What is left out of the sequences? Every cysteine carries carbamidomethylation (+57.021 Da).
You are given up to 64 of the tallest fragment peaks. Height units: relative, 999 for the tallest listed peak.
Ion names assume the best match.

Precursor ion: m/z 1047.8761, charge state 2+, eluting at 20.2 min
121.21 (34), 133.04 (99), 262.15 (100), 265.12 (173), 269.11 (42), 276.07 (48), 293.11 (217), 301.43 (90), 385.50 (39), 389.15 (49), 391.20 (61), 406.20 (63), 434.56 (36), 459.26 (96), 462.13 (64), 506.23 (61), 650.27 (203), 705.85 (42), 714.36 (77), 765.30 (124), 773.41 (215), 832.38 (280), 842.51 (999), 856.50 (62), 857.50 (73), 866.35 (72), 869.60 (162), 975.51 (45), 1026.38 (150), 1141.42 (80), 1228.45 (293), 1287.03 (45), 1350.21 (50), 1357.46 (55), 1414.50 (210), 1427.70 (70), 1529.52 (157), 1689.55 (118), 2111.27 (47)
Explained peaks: 262.15 [y2 +SR], 391.20 [y3 +E], 506.23 [y4 +D], 650.27 [y6 +GS], 765.30 [y7 +D], 866.35 [y8 +T], 1026.38 [y9 +C], 1141.42 [y10 +D], 1228.45 [y11 +S], 1357.46 [y12 +E], 1414.50 [y13 +G], 1529.52 [y14 +D], 1689.55 [y15 +C], 293.11 [b2 +EY], 406.20 [b3 +L], 265.12 [a2], 276.07 [int. CD], 389.15 [int. LCD], 462.13 [int. CDGE], 133.04 [imm C(cam)]
Call: EYLCDGESDCTDGSDESR, probability 0.99
Mods: only the fixed ones
Monoisotopic mass: 2093.7426 Da
Error: -2.4 ppm
Bond coverage: 14 of 17
Neutral mass: 2093.738 Da

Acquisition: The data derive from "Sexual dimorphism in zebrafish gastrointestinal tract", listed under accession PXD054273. Organism: Danio rerio. The peptides come from proteins digested with trypsin. The mass spectrometer used was Q Exactive HF, with HCD as the fragmentation method.